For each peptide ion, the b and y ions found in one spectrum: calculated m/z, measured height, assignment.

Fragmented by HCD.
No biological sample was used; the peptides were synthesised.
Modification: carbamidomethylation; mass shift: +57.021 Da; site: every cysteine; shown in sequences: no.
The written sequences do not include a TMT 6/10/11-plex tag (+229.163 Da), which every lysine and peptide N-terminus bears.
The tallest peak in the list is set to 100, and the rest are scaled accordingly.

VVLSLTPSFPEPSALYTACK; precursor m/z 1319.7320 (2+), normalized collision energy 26
(329.239 6) = b1
(376.276 5) = y1
(428.307 9) = b2
(536.306 4) = y2
(541.391 16) = b3
(607.344 5) = y3
(628.423 11) = b4
(708.391 3) = y4
(741.507 25) = b5
(842.555 100) = b6
(871.455 7) = y5
(898.958 8) = y14 2+
(949.482 3) = y15 2+
(984.539 2) = y6
(1026.640 5) = b8
(1173.708 18) = b9
(1239.661 9) = y9
(1399.803 3) = b11
(1465.756 16) = y11
(1796.909 10) = y14

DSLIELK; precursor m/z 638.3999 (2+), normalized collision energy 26
(345.197 83) = b1
(376.276 67) = y1
(432.229 42) = b2
(489.360 93) = y2
(545.313 73) = b3
(618.402 81) = y3
(658.397 76) = b4
(731.486 77) = y4
(787.440 100) = b5
(844.570 26) = y5
(900.524 52) = b6
(931.603 74) = y6

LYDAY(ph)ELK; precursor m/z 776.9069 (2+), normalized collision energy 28
(343.254 56) = b1
(376.276 43) = y1
(489.360 20) = y2
(506.318 33) = b2
(618.402 7) = y3
(621.345 100) = b3
(692.382 12) = b4
(861.432 11) = y4
(932.469 80) = y5
(935.411 7) = b5
(1047.496 27) = y6
(1064.454 18) = b6
(1177.538 19) = b7
(1210.559 39) = y7

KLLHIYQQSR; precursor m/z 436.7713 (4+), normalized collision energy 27
(175.119 4) = y1
(262.151 2) = y2
(317.557 12) = b4 3+
(341.169 4) = y5 2+
(350.760 4) = b2 2+
(355.251 5) = b5 3+
(390.210 8) = y3
(397.711 2) = y6 2+
(407.302 29) = b3 2+
(409.606 2) = b6 3+
(452.292 2) = b7 3+
(475.831 100) = b4 2+
(518.268 23) = y4
(532.373 12) = b5 2+
(613.905 2) = b6 2+
(681.331 23) = y5
(794.416 2) = y6
(813.596 1) = b3

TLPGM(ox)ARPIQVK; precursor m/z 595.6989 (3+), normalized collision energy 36
(302.205 2) = y3 2+
(331.218 67) = b1
(376.276 57) = y1
(407.273 17) = y5 2+
(444.302 88) = b2
(475.344 34) = y2
(485.324 12) = y6 2+
(486.779 18) = b7 2+
(520.843 35) = y7 2+
(535.305 1) = b8 2+
(541.355 2) = b3
(591.847 4) = b9 2+
(598.376 29) = b4
(603.403 47) = y3
(622.871 4) = y9 2+
(671.397 27) = y10 2+
(705.410 2) = b11 2+
(716.487 12) = y4
(727.939 12) = y11 2+
(745.412 11) = b5
(813.540 100) = y5

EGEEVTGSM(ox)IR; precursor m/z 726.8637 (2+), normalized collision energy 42
(175.119 100) = y1
(288.203 23) = y2
(359.213 44) = b1
(416.234 14) = b2
(545.277 45) = b3
(674.319 94) = b4
(773.388 47) = b5
(874.436 15) = b6
(931.457 18) = b7
(1018.489 22) = b8

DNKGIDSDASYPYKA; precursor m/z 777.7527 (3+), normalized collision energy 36
(345.197 16) = b1
(354.218 12) = y4 2+
(408.753 6) = b3 2+
(435.750 2) = y5 2+
(437.263 8) = b4 2+
(447.313 23) = y2
(459.240 3) = b2
(493.805 10) = b5 2+
(551.319 89) = b6 2+
(594.835 5) = b7 2+
(610.376 13) = y3
(652.348 87) = b8 2+
(687.867 30) = b9 2+
(707.429 100) = y4
(731.383 47) = b10 2+
(812.915 17) = b11 2+
(816.498 2) = b3
(861.441 2) = b12 2+
(870.492 13) = y5
(873.519 2) = b4
(942.973 1) = b13 2+
(957.524 9) = y6
(994.030 6) = y14 2+
(1028.561 16) = y7
(1101.630 5) = b6
(1143.588 2) = y8
(1230.620 11) = y9
(1303.689 5) = b8
(1345.647 2) = y10
(1374.727 2) = b9
(1461.759 3) = b10
(1624.822 2) = b11

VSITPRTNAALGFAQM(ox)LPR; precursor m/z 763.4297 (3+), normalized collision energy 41
(175.119 34) = y1
(272.172 56) = y2
(329.239 48) = b1
(385.256 20) = y3
(416.271 38) = b2
(442.282 20) = b6 2+
(529.355 37) = b3
(549.827 9) = b8 2+
(585.346 9) = b9 2+
(620.864 25) = b10 2+
(630.402 100) = b4
(677.406 15) = b11 2+
(705.917 71) = b12 2+
(779.451 54) = b13 2+
(814.970 42) = b14 2+
(878.999 39) = b15 2+
(935.477 5) = y8
(1057.585 4) = b18 2+